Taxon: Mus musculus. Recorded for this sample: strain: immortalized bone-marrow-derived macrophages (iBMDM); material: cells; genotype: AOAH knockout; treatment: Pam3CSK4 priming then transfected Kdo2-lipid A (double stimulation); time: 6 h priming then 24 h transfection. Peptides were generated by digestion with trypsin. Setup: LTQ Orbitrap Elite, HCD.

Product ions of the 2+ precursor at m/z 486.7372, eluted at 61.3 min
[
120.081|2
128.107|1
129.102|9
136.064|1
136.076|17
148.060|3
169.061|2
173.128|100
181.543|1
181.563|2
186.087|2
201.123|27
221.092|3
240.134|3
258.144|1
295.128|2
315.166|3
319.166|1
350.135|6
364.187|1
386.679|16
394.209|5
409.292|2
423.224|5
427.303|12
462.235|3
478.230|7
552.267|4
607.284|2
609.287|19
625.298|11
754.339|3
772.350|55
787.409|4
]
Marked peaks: 148.060 y1+ +E | 295.128 y2+ +F | 423.224 y3+ +K | 552.267 y4+ +E | 609.287 y5+ +G | 772.350 y6+ +Y | 386.679 y6++ | 201.123 b2+ +SI | 364.187 b3+ +Y | 754.339 y6-H2O+ | 173.128 a2+ | 221.092 internal-YG | 240.134 internal-EK-H2O | 258.144 internal-EK | 315.166 internal-GEK | 350.135 internal-YGE | 462.235 internal-GEKF | 478.230 internal-YGEK | 120.081 imm. F | 136.076 imm. Y
Sequence: SIYGEKFE (confident, 99%)
Modifications: none
Chemical formula: C45H65N9O15
Precursor mass error: -0.2 ppm
Bonds covered: 6 of 7